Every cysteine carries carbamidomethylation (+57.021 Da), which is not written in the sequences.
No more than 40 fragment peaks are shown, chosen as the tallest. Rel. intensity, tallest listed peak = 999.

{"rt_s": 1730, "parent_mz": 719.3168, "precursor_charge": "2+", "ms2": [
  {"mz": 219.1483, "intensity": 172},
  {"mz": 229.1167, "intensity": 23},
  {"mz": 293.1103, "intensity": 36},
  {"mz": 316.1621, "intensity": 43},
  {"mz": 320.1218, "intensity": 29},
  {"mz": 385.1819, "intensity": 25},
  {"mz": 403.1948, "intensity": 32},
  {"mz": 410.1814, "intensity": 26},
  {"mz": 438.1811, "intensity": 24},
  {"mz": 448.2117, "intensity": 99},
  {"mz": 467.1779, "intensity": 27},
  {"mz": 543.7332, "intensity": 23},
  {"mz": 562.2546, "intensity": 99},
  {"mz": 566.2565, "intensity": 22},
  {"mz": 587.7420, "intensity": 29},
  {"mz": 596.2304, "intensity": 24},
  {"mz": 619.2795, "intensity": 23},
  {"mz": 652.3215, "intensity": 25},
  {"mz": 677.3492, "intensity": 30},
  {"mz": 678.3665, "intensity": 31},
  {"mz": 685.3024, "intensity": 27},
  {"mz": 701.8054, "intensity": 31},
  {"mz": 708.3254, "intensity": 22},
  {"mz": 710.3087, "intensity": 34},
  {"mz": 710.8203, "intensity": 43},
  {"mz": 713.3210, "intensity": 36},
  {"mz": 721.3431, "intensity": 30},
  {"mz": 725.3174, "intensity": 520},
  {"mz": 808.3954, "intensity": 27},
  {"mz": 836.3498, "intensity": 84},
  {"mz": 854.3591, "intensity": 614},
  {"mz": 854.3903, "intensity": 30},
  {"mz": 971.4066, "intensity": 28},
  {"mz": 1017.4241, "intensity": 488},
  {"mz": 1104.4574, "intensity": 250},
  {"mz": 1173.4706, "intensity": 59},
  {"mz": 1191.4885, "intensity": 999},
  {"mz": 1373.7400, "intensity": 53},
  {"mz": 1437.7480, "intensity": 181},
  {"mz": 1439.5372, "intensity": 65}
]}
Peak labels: 219.1483 = a(2), 293.1103 = int. YE, 316.1621 = b(3)-H2O, 403.1948 = b(4)-H2O, 448.2117 = y(4), 467.1779 = int. SSYE, 562.2546 = y(5), 566.2565 = b(5)-H2O, 710.3087 = precursor-H2O 2+, 725.3174 = y(6), 836.3498 = y(7)-H2O, 854.3591 = y(7), 1017.4241 = y(8), 1104.4574 = y(9), 1173.4706 = y(10)-H2O, 1191.4885 = y(10)
Potential peptides:
1) FVSSYEYNSGER: high
Modifications: none
Matched intensity: 80%
Cleavages seen: 7 of 11
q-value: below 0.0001
Precursor neutral mass: 1436.619 Da
Order not fixed by the main ion series: F1-V2, S9-R12

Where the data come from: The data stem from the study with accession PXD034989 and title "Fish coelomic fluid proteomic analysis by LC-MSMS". Peptides were generated by digestion with trypsin. Recorded on timsTOF Pro.